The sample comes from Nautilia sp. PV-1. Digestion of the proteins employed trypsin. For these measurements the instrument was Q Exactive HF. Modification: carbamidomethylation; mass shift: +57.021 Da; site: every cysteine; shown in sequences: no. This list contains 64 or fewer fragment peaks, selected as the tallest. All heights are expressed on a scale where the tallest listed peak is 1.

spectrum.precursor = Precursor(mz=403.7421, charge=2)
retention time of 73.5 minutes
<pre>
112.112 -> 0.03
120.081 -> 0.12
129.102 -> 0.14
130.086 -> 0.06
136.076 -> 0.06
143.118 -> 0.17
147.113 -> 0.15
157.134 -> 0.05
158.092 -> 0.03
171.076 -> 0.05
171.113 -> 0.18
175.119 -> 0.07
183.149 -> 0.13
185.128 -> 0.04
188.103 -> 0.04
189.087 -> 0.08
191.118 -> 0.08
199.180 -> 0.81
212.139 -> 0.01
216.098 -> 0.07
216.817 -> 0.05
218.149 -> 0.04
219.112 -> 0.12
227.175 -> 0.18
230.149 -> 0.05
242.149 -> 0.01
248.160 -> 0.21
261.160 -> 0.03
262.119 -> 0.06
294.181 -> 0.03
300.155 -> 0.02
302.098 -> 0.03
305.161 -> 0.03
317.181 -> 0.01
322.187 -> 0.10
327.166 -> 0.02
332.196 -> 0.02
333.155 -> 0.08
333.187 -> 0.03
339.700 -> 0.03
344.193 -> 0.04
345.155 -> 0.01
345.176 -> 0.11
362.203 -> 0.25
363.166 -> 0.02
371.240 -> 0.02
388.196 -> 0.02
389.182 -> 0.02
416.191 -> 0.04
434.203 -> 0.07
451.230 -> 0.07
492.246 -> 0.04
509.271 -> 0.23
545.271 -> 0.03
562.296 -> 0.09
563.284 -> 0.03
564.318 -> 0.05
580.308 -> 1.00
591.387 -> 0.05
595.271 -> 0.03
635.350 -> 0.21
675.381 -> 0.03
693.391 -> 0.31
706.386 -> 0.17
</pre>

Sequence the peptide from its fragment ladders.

A precursor at m/z 403.7421 with charge 2+ means a neutral mass of 805.470 Da.

The y ladder begins at 19.018 (water plus a proton) and is read from the C-terminus:
y1 147.113: +128.095 = K
y2 248.160: +101.047 = T
y3 362.203: +114.043 = N
y4 509.271: +147.068 = F
y5 580.308: +71.037 = A
y6 693.391: +113.083 = L/I
Last y ion to whole peptide (MH+): 113.09 = L/I

The matched peptide is LLAFNTK, calculated mass 805.470 Da. The mass differences alone cannot distinguish L from I.

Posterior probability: 0.99
Assignments: 147.113: y1; 248.160: y2; 362.203: y3; 509.271: y4; 580.308: y5; 693.391: y6; 227.175: b2; 129.102: y1-H2O; 130.086: y1-NH3; 230.149: y2-H2O; 344.193: y3-H2O; 345.176: y3-NH3; 492.246: y4-NH3; 562.296: y5-H2O; 563.284: y5-NH3; 675.381: y6-H2O; 199.180: a2; 157.134: int. LA-CO; 185.128: int. LA; 188.103: int. NT-CO; 191.118: int. AF-CO; 216.098: int. NT; 219.112: int. AF; 262.119: int. FN; 332.196: int. LAF; 333.155: int. AFN; 345.155: int. FNT-H2O; 363.166: int. FNT; 434.203: int. AFNT; 120.081: immonium F